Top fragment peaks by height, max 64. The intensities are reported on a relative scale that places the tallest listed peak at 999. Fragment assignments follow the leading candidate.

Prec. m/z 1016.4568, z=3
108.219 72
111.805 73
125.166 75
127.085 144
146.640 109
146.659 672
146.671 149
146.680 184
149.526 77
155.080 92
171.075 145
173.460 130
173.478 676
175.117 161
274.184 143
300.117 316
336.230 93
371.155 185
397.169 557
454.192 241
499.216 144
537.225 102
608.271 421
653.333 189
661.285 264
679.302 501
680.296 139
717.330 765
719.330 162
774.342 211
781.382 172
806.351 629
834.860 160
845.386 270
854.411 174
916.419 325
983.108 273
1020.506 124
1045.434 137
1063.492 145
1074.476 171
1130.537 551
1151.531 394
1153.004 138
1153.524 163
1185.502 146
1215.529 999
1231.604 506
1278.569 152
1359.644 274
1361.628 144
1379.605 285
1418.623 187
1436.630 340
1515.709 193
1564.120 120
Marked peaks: y1+ at 175.117, y7+ at 717.330, y9+ at 845.386, y10+ at 916.419, y13+ at 1215.529, y13++ at 608.271, y17++ at 806.351, y18++ at 834.860, b2+ at 155.080, b8+ at 679.302, b12+ at 1074.476, b14+ at 1278.569, b15+ at 1379.605, b16+ at 1436.630, y7-CH4SO+ at 653.333, y13-CH4SO+ at 1151.531, b8-H2O+ at 661.285, b9-H2O+ at 774.342, b16-H2O+ at 1418.623, a2+ at 127.085, int. P[Oxidation]G at 171.075, int. GEP[Oxidation] at 300.117, int. P[Oxidation]GEA at 371.155, int. P[Oxidation]PGE at 397.169, int. PGEP[Oxidation]G at 454.192
Candidate sequences: {"GPP[Oxidation]GP[Oxidation]PGSP[Oxidation]GPQGFTGP[Oxidation]PGEP[Oxidation]GEAGAPGAM[Oxidation]GP[Oxidation]R": "long shot, 20%", "GP[Oxidation]P[Oxidation]GPPGSP[Oxidation]GPQGFTGP[Oxidation]PGEP[Oxidation]GEAGAPGAM[Oxidation]GP[Oxidation]R": "long shot, 15%"}
Measured neutral mass: 3046.349 Da

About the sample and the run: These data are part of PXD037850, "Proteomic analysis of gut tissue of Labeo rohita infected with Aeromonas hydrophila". The biological source of the sample is Labeo rohita. Recorded for this sample: material: intestine tissue; treatment: vehicle (PBS injection); time: 48 hours post infection. The peptides result from digestion with trypsin. Recorded with HCD fragmentation (instrument: Orbitrap Fusion).